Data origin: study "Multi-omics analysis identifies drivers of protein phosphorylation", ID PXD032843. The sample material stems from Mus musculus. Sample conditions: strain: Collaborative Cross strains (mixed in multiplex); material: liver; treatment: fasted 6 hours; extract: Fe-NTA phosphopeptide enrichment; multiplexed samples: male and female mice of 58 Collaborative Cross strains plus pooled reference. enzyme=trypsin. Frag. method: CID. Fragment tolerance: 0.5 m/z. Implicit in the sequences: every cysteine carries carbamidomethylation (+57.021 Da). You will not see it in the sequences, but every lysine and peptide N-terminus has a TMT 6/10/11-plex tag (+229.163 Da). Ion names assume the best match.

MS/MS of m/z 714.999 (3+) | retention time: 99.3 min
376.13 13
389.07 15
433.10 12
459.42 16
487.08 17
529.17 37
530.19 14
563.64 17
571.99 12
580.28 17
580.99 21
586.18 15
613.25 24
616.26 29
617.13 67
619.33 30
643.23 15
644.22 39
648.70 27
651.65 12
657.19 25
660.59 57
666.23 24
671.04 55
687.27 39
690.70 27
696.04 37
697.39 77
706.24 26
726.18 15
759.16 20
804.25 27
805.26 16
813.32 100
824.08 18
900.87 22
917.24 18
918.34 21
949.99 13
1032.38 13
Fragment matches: 529.17: y5, 530.19: y5 13C, 580.28: b8²⁺, 586.18: b3, 657.19: b4, 660.59: b9²⁺, 696.04: y6, 726.18: y8-H3PO4, 804.25: b5, 805.26: b5 13C, 824.08: y8, 917.24: b6
Likeliest peptide: DIQAFLNQCGAS(ph)PGEAR
Est. probability: 90%
PTMs: phosphorylation on S12 | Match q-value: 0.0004 | Organism: Mus musculus | Precursor neutral mass: 2141.975 Da | Residues whose order the peaks leave open: D1-Q3, N7-Q8, G10-A11, P13-R17